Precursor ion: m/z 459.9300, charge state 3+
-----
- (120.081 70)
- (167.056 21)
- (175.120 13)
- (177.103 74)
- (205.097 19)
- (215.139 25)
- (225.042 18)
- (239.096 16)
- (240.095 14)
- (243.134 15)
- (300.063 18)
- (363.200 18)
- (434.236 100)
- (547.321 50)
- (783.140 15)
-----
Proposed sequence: GFIEGITLLASTR
Conf.: 45%
Also possible: GFLEGITLLASTR (45%)
Peak identities for the leading candidate: 120.081 (immonium F), 175.120 (y1), 177.103 (a2), 205.097 (b2), 215.139 (IT internal), 243.134 (IE internal), 363.200 (y3), 434.236 (y4), 547.321 (y5)

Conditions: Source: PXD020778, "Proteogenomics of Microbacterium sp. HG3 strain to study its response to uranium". Sample species: Microbacterium sp. The study examines the proteome of Microbacterium sp. HG3 exposed to 10 µM uranyl nitrate compared with unexposed control cultures. Samples were taken 30 min, 4 h and 24 h after exposure, and spectra were searched against a protein database derived from the strain's complete genome. Recorded for this sample: strain: HG3. Proteolysis: trypsin. Instrument = Q Exactive HF.